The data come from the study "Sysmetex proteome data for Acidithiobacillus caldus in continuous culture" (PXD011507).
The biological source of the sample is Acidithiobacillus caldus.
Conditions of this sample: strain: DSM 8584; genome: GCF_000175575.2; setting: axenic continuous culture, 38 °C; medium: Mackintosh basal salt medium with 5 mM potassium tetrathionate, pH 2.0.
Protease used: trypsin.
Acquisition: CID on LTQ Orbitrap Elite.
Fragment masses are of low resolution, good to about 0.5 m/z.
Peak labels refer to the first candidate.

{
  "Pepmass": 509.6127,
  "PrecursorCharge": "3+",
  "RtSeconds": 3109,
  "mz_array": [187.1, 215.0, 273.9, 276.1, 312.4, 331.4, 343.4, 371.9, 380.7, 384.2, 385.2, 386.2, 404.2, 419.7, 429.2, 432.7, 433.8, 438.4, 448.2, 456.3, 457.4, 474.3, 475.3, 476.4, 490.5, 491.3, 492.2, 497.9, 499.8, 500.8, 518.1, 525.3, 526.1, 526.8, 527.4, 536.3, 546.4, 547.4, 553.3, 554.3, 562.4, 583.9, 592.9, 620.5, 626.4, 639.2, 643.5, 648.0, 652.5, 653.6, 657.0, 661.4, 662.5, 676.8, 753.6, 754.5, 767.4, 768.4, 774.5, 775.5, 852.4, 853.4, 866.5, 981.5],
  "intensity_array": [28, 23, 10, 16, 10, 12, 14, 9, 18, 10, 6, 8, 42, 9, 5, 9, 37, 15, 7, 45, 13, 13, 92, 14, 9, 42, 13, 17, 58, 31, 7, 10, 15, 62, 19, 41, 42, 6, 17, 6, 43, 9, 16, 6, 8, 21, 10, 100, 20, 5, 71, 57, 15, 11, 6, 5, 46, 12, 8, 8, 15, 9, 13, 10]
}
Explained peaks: 276.1 (y(2) +TR), 404.2 (y(3) +Q), 475.3 (y(4) +A), 546.4 (y(5) +A), 273.9 (y(5)++), 661.4 (y(6) +D), 331.4 (y(6)++), 380.7 (y(7)++ +V), 438.4 (y(8)++ +D), 536.3 (y(10)++ +PV), 592.9 (y(11)++ +L), 657.0 (y(12)++ +Q), 215.0 (b(2) +TI), 456.3 (b(4) +QL), 652.5 (b(6) +PV), 767.4 (b(7) +D), 384.2 (b(7)++), 866.5 (b(8) +V), 433.8 (b(8)++), 981.5 (b(9) +D), 491.3 (b(9)++), 526.8 (b(10)++ +A), 562.4 (b(11)++ +A), 626.4 (b(12)++ +Q), 676.8 (b(13)++ +T), 386.2 (y(3)-H2O), 429.2 (y(8)-H2O++), 187.1 (a(2)), 553.3 (b(5) or b(11)-H2O++), 457.4 (b(4) iso1), 476.4 (y(4) iso1), 547.4 (y(5) iso1), 653.6 (b(6) iso1), 662.5 (y(6) iso1), 768.4 (b(7) iso1)
Peptide candidates:
1) TIQLPVDVDAAQTR [very high, 99%]
PTMs: none; Monoisotopic mass: 1525.8100 Da; Bond coverage: 11 of 13; Source protein: Heat-shock protein Hsp20 (BAE27_12030, A0A1E7YSW6); Protein positions: 109-122; Order taken from the database: T1-I2, P5-V6